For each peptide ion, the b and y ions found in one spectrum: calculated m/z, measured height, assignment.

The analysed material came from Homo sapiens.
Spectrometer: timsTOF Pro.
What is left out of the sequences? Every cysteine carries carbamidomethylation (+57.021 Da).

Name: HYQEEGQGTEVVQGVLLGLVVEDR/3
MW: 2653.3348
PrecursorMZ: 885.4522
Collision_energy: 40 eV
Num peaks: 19
429.188 364 b3+
465.191 999 b8++
518.257 163 y4+
617.325 550 y5+
629.770 906 b11++
687.273 248 b5+
730.409 395 y6+
771.845 449 b14++
787.431 983 y7+
821.379 581 b15++
877.921 743 b16++
900.515 225 y8+
929.375 465 b8+
1013.599 604 y9+
1159.465 85 b10+
1169.689 240 y11+
1258.533 743 b11+
1297.747 163 y12+
1357.602 387 b12+

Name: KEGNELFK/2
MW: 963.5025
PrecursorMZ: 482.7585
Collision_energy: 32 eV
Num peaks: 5
429.209 549 b4+
536.308 999 y4+
558.252 274 b5+
650.351 922 y5+
671.336 856 b6+

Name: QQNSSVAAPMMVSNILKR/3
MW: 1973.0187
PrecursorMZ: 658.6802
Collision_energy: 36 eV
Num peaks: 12
415.266 585 y7++
416.298 468 y3+
529.382 734 y4+
545.231 659 b5+
644.300 712 b6+
665.870 691 y12++
730.457 999 y6+
786.374 978 b8+
829.525 255 y7+
960.566 468 y8+
1091.606 553 y9+
1188.659 191 y10+

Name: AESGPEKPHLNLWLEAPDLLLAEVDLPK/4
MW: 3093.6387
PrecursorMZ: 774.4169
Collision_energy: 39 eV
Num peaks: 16
286.176 259 y5++
345.140 659 b4+
357.250 614 y3+
442.193 148 b5+
571.236 466 b6+
637.330 577 b12++
699.331 74 b7+
700.388 215 y6+
730.370 962 b13++
771.425 496 y7+
786.912 511 b14++
851.433 999 b15++
884.509 429 y8+
886.952 503 b16++
992.992 637 b18++
1049.534 688 b19++

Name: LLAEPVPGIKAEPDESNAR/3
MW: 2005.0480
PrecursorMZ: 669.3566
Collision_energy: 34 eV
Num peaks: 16
298.213 559 b3+
427.255 376 b4+
524.308 531 b5+
558.768 227 y10++
576.274 234 y5+
615.310 64 y11++
623.376 468 b6+
692.347 673 y13++
741.881 496 y14++
788.353 631 y7+
790.407 999 y15++
890.447 553 y17++
916.475 64 b18++
946.989 694 y18++
988.433 659 y9+
1116.528 213 y10+

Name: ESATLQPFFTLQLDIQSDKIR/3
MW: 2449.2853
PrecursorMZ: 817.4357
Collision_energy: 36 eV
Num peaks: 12
389.167 469 b4+
502.251 324 b5+
618.357 186 y5+
746.416 909 y6+
859.500 641 y7+
910.999 737 y15++
974.527 407 y8+
975.028 999 y16++
1031.570 179 y17++
1082.094 785 y18++
1117.613 434 y19++
1215.669 324 y10+

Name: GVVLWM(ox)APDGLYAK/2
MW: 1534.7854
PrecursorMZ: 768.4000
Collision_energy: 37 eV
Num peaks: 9
256.166 685 b3+
369.250 999 b4+
381.213 535 y3+
551.319 492 y5+
763.398 728 y7+
773.401 342 b7+
834.436 500 y8+
981.471 663 y9+
1167.550 293 y10+

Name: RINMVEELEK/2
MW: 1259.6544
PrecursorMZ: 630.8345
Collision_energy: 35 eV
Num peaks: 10
276.155 693 y2+
384.235 774 b3+
389.239 435 y3+
515.276 999 b4+
614.344 524 b5+
743.387 814 b6+
746.393 338 y6+
872.429 483 b7+
985.514 161 b8+
1114.556 258 b9+

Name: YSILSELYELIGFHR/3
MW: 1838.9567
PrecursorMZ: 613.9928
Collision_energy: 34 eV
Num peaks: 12
312.178 240 y2+
364.187 54 b3+
516.268 498 y4+
517.775 423 y8++
574.317 294 y9++
629.352 999 y5+
682.354 506 y11++
738.896 386 y12++
742.436 510 y6+
871.478 332 y7+
1034.542 303 y8+
1276.668 220 y10+

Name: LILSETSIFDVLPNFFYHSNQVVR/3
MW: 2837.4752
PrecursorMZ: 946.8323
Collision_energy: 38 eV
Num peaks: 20
340.259 618 b3+
427.292 457 b4+
556.334 247 b5+
657.382 306 b6+
744.414 156 b7+
754.376 446 y12++
810.918 354 y13++
839.448 467 y7+
857.498 279 b8+
860.452 338 y14++
917.965 999 y15++
991.500 451 y16++
1048.042 644 y17++
1091.558 467 y18++
1119.593 54 b10+
1142.081 500 y19++
1206.603 285 y20++
1250.119 269 y21++
1306.661 526 y22++
1507.744 392 y12+

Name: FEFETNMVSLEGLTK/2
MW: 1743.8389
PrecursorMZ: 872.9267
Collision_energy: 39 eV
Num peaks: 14
277.118 999 b2+
418.266 222 y4+
424.187 524 b3+
547.309 55 y5+
553.229 487 b4+
654.277 376 b5+
660.393 136 y6+
747.425 493 y7+
846.493 660 y8+
899.360 456 b7+
977.534 432 y9+
1091.577 518 y10+
1192.624 284 y11+
1468.735 314 y13+